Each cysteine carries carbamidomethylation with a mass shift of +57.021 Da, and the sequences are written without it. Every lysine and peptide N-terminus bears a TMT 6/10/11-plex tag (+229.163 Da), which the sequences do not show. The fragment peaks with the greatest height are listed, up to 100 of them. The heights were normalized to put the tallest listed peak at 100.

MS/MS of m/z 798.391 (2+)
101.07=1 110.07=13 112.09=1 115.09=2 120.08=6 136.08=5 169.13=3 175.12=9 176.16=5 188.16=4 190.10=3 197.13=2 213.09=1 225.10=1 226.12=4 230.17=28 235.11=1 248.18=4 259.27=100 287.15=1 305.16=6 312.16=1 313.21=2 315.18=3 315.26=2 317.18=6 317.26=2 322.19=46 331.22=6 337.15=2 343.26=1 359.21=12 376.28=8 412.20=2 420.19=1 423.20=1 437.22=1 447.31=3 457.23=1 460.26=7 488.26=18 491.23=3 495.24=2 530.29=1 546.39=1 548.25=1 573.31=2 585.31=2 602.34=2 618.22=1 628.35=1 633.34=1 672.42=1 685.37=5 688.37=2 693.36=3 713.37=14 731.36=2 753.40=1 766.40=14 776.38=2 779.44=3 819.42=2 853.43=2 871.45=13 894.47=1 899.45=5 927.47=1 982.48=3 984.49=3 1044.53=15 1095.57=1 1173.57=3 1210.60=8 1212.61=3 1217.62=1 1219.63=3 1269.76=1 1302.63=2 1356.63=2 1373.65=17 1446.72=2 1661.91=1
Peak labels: 175.12 = y1 +R; 322.19 = y2 +F; 437.22 = y3 +D; 359.21 = b1 +E; 488.26 = b2 +E; 585.31 = b3 +P; 713.37 = b4 +Q; 899.45 = b5 +W; 305.16 = y2-NH3; 420.19 = y3-NH3; 633.34 = y5-CH4SO; 819.42 = y6-CH4SO; 1044.53 = y8-CH4SO; 1173.57 = y9-CH4SO; 982.48 = b6-CH4SO; 1095.57 = b7-CH4SO; 1210.60 = b8-CH4SO; 331.22 = a1; 460.26 = a2; 685.37 = a4; 871.45 = a5; 766.40 = parent-CH4SO^2; 412.20 = int(PQW); 101.07 = imm(Q); 112.09 = imm(R-NH3); 120.08 = imm(F); 230.17 = intact tag
Ranked matches:
* EEPQWM(+15.99)LDFR (99%)
Modifications: oxidation on M6 | Elemental formula: C69[13C]4H107N16[15N]O21S | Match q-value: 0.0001 | Protein: Iron-sulfur cluster assembly protein SufB (sufB, O32162) | Protein's organism: Bacillus subtilis | Measured neutral mass: 1594.767 Da

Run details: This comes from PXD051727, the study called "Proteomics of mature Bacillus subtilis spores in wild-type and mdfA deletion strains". Species of origin: Bacillus subtilis PY79. Protein cleavage by trypsin. Spectrometer: Orbitrap Fusion.